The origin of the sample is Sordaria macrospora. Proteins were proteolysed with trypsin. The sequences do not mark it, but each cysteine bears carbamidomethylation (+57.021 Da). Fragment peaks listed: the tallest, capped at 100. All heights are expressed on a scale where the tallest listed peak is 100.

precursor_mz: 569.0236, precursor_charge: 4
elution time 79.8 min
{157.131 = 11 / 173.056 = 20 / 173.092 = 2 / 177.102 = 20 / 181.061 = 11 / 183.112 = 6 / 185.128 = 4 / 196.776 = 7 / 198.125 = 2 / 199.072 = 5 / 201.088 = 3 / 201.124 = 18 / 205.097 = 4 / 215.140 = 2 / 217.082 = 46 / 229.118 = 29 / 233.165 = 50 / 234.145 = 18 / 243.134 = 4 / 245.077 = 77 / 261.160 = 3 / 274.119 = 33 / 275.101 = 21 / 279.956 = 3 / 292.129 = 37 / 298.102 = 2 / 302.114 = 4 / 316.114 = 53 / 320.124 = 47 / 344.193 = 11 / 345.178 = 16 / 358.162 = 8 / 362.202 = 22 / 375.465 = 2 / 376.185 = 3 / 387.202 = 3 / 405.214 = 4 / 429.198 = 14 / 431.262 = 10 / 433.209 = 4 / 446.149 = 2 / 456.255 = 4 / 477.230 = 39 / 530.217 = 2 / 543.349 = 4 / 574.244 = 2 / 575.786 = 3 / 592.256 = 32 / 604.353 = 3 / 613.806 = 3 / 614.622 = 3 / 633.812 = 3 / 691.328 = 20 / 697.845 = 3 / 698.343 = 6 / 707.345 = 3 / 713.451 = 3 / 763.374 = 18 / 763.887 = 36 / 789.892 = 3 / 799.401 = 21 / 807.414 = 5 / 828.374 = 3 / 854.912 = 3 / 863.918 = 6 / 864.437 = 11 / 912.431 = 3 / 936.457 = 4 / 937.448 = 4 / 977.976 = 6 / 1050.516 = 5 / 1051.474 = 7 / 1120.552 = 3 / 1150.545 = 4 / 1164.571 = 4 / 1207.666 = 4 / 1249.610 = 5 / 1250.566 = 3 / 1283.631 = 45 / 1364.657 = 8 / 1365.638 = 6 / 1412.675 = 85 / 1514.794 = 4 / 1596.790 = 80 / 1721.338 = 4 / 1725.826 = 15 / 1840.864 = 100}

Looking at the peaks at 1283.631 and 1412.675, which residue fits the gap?
The observed gap, 129.044, agrees with the residue mass of glutamate (E), 129.043.

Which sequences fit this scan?
N[Deamidated]GFIDEALEGLREHVDDQSK
ID confidence: 0.95
Not ruled out: none

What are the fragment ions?
234.145 = y2; 362.202 = y3; 477.230 = y4; 592.256 = y5; 691.328 = y6; 828.374 = y7; 613.806 = y10^2+; 1283.631 = y11; 1412.675 = y12; 763.374 = y13^2+; 1596.790 = y14; 1725.826 = y15; 1840.864 = y16; 173.056 = b2; 320.124 = b3; 433.209 = b4; 344.193 = y3-H2O; 345.178 = y3-NH3; 173.092 = y3-NH3^2+; 574.244 = y5-H2O; 633.812 = y11-NH3^2+; 789.892 = y14-H2O^2+; 854.912 = y15-NH3^2+; 912.431 = y16-NH3^2+; 302.114 = b3-H2O; 530.217 = b5-H2O; 292.129 = a3; 405.214 = a4; 157.131 = int(AL-CO); 177.102 = int(GF-CO); 185.128 = int(AL); 201.088 = int(EA); 201.124 = int(ID-CO); 205.097 = int(GF); 215.140 = int(LE-CO); 217.082 = int(DE-CO); 229.118 = int(ID); 233.165 = int(FI-CO); 243.134 = int(LE); 245.077 = int(DE); 261.160 = int(FI); 298.102 = int(DEA-H2O); 316.114 = int(DEA); 358.162 = int(IDE); 376.185 = int(FID); 429.198 = int(IDEA); 446.149 = int(DDQS); 456.255 = int(EGLR)

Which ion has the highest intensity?
The peak at m/z 1840.864 is the ion y16, which here means the last 16 residues (DEALEGLREHVDDQSK), charge 1+.

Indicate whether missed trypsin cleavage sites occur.
The count is 1, after R12.